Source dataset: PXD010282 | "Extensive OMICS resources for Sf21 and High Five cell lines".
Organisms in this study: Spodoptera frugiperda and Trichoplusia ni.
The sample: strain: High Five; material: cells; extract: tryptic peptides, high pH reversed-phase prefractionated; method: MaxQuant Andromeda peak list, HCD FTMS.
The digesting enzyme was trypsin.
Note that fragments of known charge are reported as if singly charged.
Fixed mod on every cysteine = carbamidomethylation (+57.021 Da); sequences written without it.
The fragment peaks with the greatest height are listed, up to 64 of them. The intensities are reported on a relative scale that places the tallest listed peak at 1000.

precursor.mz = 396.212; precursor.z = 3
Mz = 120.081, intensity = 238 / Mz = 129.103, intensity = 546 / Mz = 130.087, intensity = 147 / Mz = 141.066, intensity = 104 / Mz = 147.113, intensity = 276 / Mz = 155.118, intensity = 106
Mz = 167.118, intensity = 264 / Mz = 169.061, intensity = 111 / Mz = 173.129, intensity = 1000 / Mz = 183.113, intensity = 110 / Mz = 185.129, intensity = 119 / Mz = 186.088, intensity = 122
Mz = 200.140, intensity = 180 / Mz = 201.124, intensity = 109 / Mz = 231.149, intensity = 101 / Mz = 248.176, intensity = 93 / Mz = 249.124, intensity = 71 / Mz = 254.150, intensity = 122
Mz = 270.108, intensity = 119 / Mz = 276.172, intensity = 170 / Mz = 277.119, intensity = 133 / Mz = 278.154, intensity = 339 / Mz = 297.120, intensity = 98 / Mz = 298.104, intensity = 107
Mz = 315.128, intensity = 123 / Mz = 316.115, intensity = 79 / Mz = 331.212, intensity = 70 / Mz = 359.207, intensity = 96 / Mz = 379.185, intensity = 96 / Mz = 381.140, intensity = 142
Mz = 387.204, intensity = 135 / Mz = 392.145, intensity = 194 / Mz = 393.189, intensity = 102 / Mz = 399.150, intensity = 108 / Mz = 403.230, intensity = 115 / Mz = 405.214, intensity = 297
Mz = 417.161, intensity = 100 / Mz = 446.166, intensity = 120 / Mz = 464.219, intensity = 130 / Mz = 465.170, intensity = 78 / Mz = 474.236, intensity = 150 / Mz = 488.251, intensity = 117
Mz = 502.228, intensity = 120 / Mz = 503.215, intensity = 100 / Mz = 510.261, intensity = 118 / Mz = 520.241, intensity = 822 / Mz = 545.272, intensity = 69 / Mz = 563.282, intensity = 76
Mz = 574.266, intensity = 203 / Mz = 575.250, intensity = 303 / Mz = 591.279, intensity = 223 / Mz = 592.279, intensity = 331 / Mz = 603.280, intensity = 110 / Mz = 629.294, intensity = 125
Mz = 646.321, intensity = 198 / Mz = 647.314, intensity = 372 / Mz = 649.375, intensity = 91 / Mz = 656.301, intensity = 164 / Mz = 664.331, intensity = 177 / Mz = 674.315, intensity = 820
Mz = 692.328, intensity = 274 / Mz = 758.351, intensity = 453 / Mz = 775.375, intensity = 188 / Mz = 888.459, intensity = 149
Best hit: ANIIQHDTFK, probability 99%
Explained intensity: 24%
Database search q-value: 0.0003
Measured neutral mass: 1185.614 Da
Fragment matches: 147.113 = y1; 510.261 = y4; 647.314 = y5; 775.375 = y6; 888.459 = y7; 186.088 = b2; 129.103 = y1-H2O; 130.087 = y1-NH3; 276.172 = y2-H2O; 758.351 = y6-NH3; 379.185 = y6-H2O++; 169.061 = b2-NH3; 120.081 = Imm-F